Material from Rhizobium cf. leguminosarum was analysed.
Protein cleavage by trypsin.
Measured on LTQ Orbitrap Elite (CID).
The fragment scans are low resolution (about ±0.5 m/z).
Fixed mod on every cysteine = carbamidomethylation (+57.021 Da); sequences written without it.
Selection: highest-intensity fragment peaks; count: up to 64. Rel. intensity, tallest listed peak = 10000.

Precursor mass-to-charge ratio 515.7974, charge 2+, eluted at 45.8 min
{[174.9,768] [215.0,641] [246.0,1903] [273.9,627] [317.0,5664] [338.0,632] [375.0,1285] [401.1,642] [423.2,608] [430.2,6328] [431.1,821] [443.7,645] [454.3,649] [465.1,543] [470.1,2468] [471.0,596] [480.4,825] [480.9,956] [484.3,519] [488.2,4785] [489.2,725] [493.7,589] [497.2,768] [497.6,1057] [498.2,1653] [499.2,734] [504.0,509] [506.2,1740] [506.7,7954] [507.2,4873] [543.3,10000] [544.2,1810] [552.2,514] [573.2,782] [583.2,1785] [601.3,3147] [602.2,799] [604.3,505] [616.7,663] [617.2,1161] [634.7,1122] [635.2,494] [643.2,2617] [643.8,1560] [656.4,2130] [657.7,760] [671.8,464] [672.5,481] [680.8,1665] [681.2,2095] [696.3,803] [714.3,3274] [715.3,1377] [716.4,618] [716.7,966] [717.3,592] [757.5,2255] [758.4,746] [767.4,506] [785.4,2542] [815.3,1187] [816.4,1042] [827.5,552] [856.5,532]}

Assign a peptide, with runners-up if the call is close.
SGETLLIAAR
Assignment confidence: firm, 99%

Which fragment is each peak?
246.0  a3 or y2
317.0  y3
375.0  b4
430.2  y4
431.1  y4 isotope
443.7  y8++
470.1  b5-H2O
471.0  b5-H2O isotope
488.2  b5
489.2  b5 isotope
506.7  precursor-H2O++
543.3  y5
544.2  y5 isotope
583.2  b6-H2O
601.3  b6
602.2  b6 isotope
656.4  y6
696.3  b7-H2O
714.3  b7
715.3  b7 isotope
757.5  y7
758.4  y7 isotope
767.4  b8-H2O
785.4  b8
856.5  b9

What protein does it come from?
4-hydroxybenzoyl-CoA thioesterase (ybgC, A0A179BSL5, Rhizobium leguminosarum), residues 112 to 121 (other genes whose proteins hold it: 1).